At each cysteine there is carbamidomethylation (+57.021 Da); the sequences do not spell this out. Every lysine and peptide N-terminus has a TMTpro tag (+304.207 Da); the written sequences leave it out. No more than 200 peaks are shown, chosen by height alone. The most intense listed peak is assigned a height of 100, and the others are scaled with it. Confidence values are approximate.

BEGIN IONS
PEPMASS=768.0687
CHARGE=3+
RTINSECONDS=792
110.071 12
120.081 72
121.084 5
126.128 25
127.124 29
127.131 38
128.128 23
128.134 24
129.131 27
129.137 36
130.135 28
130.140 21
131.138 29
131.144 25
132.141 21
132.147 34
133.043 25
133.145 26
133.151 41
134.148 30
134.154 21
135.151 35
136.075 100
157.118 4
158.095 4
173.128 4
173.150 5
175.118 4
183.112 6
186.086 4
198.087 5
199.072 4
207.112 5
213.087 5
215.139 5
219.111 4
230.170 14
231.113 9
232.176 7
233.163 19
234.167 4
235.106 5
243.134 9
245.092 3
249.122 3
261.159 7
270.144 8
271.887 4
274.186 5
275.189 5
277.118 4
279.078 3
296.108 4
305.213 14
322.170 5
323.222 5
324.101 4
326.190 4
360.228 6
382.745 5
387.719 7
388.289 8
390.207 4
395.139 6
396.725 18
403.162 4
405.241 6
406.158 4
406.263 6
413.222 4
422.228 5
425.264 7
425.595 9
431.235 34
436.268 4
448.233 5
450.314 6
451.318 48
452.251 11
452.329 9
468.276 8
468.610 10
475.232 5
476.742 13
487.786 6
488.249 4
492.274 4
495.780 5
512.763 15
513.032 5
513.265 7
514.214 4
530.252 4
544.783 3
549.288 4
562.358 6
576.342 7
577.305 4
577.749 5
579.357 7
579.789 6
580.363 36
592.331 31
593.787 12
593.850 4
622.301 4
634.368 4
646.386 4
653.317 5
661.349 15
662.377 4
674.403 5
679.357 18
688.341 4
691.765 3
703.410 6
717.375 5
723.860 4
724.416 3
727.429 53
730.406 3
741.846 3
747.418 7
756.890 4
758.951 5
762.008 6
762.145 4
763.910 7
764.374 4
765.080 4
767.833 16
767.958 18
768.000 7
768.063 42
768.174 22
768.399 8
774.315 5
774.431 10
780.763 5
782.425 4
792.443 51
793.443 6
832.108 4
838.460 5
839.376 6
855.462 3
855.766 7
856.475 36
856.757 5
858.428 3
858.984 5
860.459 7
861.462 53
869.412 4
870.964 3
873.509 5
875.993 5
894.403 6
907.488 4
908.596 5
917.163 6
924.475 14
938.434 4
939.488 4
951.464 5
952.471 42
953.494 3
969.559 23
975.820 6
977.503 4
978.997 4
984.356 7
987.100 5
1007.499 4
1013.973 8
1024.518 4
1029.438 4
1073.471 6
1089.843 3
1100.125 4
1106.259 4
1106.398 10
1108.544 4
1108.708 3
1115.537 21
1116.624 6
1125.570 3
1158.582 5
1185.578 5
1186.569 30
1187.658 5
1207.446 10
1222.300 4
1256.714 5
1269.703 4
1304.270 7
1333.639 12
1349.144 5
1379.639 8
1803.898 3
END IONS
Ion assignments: 120.081 = imm(F), 121.084 = imm(F) iso1, 126.128 = reporter, 127.124 = reporter, 127.131 = reporter, 128.128 = reporter, 128.134 = reporter, 129.131 = reporter, 129.137 = reporter, 130.135 = reporter, 130.140 = reporter, 131.138 = reporter, 131.144 = reporter, 132.141 = reporter, 132.147 = reporter, 133.043 = imm(C(cam)), 133.145 = reporter, 133.151 = reporter, 134.148 = reporter, 134.154 = reporter, 135.151 = reporter, 136.075 = imm(Y), 207.112 = int YA-CO, 215.139 = int IE-CO, 219.111 = int AF, 233.163 = int FI-CO, 234.167 = int FI-CO iso1, 235.106 = int YA, 243.134 = int IE, 249.122 = int EF-CO, 261.159 = int FI, 277.118 = int EF, 296.108 = int CY-CO, 305.213 = cleaved tag, 324.101 = int CY, 395.139 = int CYA, 406.158 = int EFE, 406.263 = b1+, 451.318 = y1+, 562.358 = y2-H2O+, 580.363 = y2+, 592.331 = b3+, 661.349 = b4-H2O+, 679.357 = b4+, 727.429 = y3+, 768.063 = prec+++, 768.399 = prec+++ iso1, 774.431 = b5-H2O+, 792.443 = b5+, 793.443 = b5+ iso1, 838.460 = y4-H2O+, 856.475 = y4+, 924.475 = a6+, 952.471 = b6+, 969.559 = y5+, 1115.537 = b7+, 1116.624 = y6+, 1158.582 = a8+, 1186.569 = b8+, 1187.658 = y7+, 1333.639 = b9+
Possible sequences: {"TGESLCYAFIEFEK": "almost certain"}
Modifications: only the fixed ones | Molecular formula: C93[13C]14H162N18[15N]4O31S | Explained intensity: 60% | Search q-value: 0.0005 | Protein: Peptidyl-prolyl cis-trans isomerase-like 4 (PPIL4, Q8WUA2) | Protein's organism: Homo sapiens | Observed mass: 2301.184 Da | Residues whose order the peaks leave open: G2-E3

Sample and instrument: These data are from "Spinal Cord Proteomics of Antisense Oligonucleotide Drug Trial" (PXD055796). Sample: Homo sapiens. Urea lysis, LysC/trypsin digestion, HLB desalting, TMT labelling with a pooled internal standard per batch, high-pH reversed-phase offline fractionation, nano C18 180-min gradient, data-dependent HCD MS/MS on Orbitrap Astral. Protein digestion was performed with trypsin. Note that the data were acquired on Orbitrap Astral with HCD fragmentation.